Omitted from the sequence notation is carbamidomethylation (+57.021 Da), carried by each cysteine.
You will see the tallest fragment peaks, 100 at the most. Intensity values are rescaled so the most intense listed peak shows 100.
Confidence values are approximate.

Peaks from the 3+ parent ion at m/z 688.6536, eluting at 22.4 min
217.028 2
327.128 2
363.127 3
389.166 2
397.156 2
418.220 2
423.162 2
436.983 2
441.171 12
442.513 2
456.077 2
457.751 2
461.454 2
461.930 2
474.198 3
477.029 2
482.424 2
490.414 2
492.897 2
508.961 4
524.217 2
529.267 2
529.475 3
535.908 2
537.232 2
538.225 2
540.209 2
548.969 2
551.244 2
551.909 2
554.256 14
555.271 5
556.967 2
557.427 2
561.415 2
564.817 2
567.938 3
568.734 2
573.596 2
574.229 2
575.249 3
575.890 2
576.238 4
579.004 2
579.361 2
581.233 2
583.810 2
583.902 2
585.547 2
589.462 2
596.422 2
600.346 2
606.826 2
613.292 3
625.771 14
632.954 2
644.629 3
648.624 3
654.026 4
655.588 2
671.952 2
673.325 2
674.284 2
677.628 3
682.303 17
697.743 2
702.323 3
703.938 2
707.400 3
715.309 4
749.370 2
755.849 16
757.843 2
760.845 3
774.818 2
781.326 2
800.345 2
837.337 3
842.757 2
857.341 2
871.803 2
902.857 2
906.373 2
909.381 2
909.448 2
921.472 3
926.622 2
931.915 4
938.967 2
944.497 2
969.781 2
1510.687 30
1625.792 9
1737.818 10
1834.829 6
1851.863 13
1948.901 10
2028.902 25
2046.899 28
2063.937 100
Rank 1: DPNNLFIVSSDFCHWGR - near certain
PTMs: only the fixed ones
Chemical formula: C92H130N26O27S
Theoretical neutral mass: 2062.9319 Da
Bond coverage: 11 of 16
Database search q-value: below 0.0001
From protein: MEMO1 family protein MHO1 (MHO1, P47085)
Residues: 189-205
Species: Saccharomyces cerevisiae
Order not fixed by the main ion series: S9-F12, W15-R17
Peak annotations: 418.220 (y(3)), 555.271 (y(4)), 715.309 (y(5)), 576.238 (y(9)^2), 625.771 (y(10)^2), 682.303 (y(11)^2), 1510.687 (y(12)), 755.849 (y(12)^2), 1737.818 (y(14)), 1851.863 (y(15)), 1948.901 (y(16)), 327.128 (b(3)), 441.171 (b(4)), 554.256 (b(5)), 524.217 (y(8)-NH3^2), 1834.829 (y(15)-NH3), 423.162 (b(4)-H2O), 537.232 (b(5)-NH3), 2063.937 (precursor), 389.166 (int(VSSD))

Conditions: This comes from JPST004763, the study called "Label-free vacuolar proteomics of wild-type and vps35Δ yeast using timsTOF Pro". The sample analysed here came from Saccharomyces cerevisiae. Sample conditions: strain: BY4741; material: isolated vacuoles; genotype: vps35 deletion; time: stationary phase. Digestion was done with trypsin. Source instrument: timsTOF Pro.